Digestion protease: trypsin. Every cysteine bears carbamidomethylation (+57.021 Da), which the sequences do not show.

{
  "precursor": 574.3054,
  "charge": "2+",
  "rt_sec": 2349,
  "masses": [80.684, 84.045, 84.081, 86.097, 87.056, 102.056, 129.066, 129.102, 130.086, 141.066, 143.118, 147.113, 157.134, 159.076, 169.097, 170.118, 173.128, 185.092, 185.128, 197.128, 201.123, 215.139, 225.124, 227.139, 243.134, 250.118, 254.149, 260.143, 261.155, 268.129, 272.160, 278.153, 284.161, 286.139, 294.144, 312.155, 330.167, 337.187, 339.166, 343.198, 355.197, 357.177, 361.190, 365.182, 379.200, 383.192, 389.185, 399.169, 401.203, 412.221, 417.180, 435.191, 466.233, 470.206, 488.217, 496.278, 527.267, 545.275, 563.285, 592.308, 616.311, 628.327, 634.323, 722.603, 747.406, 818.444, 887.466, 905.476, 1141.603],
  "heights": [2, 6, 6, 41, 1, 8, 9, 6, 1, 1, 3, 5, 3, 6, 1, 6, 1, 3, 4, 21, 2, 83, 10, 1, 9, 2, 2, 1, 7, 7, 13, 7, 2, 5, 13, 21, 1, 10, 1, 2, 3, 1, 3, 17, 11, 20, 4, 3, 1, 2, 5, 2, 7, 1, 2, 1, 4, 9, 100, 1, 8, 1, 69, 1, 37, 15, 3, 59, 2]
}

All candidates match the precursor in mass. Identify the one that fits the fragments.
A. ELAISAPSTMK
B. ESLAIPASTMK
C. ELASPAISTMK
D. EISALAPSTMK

Option: D; peptide: EISALAPSTMK.

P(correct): 0.99
Ion assignments: 147.113: y1 | 278.153: y2 | 379.200: y3 | 466.233: y4 | 563.285: y5 | 634.323: y6 | 747.406: y7 | 818.444: y8 | 905.476: y9 | 243.134: b2 | 330.167: b3 | 401.203: b4 | 129.102: y1-H2O | 130.086: y1-NH3 | 260.143: y2-H2O | 361.190: y3-H2O | 545.275: y5-H2O | 616.311: y6-H2O | 887.466: y9-H2O | 225.124: b2-H2O | 312.155: b3-H2O | 383.192: b4-H2O | 496.278: b5-H2O | 102.056: a1 | 215.139: a2 | 141.066: internal SA-H2O | 157.134: internal AL-CO | 159.076: internal SA | 169.097: internal AP | 173.128: internal IS-CO | 185.092: internal PS | 185.128: internal AL | 201.123: internal IS | 254.149: internal ISA-H2O | 268.129: internal PST-H2O | 272.160: internal ISA | 286.139: internal PST | 343.198: internal SALA | 357.177: internal APST | 417.180: internal PSTM | 84.045: imm. E-H2O | 84.081: imm. K-NH3 | 86.097: imm. L/I